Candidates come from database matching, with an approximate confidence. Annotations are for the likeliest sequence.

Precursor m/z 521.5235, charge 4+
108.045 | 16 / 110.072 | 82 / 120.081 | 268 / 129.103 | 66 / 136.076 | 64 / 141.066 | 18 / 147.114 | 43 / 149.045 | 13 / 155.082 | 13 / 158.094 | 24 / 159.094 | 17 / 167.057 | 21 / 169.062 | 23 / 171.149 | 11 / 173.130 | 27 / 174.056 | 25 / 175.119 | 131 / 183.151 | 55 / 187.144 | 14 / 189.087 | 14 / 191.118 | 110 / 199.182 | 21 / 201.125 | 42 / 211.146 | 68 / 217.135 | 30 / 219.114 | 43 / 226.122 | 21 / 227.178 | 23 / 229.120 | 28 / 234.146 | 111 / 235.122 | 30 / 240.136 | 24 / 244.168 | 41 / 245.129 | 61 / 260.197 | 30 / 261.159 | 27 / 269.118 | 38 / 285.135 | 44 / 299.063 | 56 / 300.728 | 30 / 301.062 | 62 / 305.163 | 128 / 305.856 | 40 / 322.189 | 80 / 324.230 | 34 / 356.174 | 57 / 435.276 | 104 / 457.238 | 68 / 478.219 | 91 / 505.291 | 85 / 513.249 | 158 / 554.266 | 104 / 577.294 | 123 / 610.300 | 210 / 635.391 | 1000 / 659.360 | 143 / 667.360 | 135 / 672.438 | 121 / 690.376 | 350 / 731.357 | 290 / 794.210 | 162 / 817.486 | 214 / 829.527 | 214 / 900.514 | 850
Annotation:
ion	m/z
y1	147.114
y2	234.146
y4	478.219
y5	577.294
y6	690.376
y8	900.514
b2	219.114
y1-H2O	129.103
a2	191.118
int(PII)	324.230
int(AFH)	356.174
int(FHLD)	513.249
imm(H)	110.072
imm(F)	120.081
Candidates:
1. AFAFHLDFPHPIIVEDSK (90%)
PTMs: none
Chemical formula: C100H143N23O26
Precursor mass error: +3.6 ppm
Backbone bonds with an ion: 7 of 17
From protein: CS domain protein (BN1205_059010, B9QQK5)
Species: Toxoplasma gondii

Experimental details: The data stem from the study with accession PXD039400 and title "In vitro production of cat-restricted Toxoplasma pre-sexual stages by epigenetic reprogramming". Species listed for the study: Homo sapiens and Toxoplasma gondii RH. Sample conditions: strain: RH AP2XII-1 mAID / AP2XI-2 mAID; material: infected human foreskin fibroblast cells; genotype: AP2XII-1 and AP2XI-2 conditional double knockdown (auxin-inducible degron); treatment: indole-3-acetic acid (AP2 depletion); time: 48 h; medium: DMEM with 10% fetal bovine serum. Proteolysis was carried out with trypsin. Run on Q Exactive HF.